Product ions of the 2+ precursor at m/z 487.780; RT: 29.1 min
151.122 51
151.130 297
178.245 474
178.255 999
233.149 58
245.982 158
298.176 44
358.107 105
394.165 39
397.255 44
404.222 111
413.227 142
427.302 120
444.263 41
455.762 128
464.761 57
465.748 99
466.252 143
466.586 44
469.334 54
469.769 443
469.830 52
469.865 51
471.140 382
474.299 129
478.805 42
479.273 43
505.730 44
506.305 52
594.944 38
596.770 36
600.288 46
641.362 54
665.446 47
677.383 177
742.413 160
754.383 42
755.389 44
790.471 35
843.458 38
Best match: SPIKQSTTL
Estimated probability: 0.99
Modified residues: none; Elemental formula: C42H75N11O15; Theoretical neutral mass: 973.5444 Da; Cleavages seen: 6 of 8; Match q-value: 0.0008; Source protein: Ankyrin repeat family A protein 2 (ANKRA2, Q9H9E1); Location: 124-132; Precursor neutral mass: 973.545 Da; Order not shown by the fragments: K4-S6
Fragment assignments: 677.38 = y6; 742.41 = b7; 413.23 = b8-H2O++; 233.15 = y2; 641.36 = b6; 298.18 = b3; 444.26 = y8++; 843.46 = b8; 790.47 = y7

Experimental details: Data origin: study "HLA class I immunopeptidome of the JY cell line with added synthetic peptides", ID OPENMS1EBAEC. Organism: Homo sapiens. Sample conditions: strain: JY cell line. Undigested sample; no protease applied. Fragmentation method: CID.